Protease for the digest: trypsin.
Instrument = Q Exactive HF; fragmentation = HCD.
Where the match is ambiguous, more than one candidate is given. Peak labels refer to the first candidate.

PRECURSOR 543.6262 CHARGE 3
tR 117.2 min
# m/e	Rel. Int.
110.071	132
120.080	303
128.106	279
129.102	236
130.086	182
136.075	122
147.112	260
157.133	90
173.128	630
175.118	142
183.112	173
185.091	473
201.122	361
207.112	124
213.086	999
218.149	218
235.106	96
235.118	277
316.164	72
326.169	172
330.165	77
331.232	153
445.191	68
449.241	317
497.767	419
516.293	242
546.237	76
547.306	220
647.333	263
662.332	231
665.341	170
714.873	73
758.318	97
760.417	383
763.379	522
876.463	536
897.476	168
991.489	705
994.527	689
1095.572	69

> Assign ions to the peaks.
994.527 -> y8+, 173.128 -> a2+, 497.767 -> y8++, 760.417 -> y6+, 201.122 -> b2+, 449.241 -> y7++, 120.080 -> F immonium, 235.118 -> PH internal, 647.333 -> y5+, 516.293 -> y4+, 662.332 -> b12-H2O++, 183.112 -> b2-H2O+, 665.341 -> y11++, 897.476 -> y7+, 175.118 -> y1+, 110.071 -> H immonium, 207.112 -> SF-CO internal, 235.106 -> SF internal, 714.873 -> y12++, 1095.572 -> y9+

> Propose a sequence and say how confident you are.
VTVSFTPHLMPMIR
Confidence: firm

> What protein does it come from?
Probable N-acetyl-gamma-glutamyl-phosphate reductase, chloroplastic (At2g19940, Q93Z70, Arabidopsis thaliana), residues 282 to 295 (other genes whose proteins hold it: 2).

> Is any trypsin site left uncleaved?
It has none.

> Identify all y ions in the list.
y1, y4, y5, y6, y7, y8, y9, y11 and y12.

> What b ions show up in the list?
b2.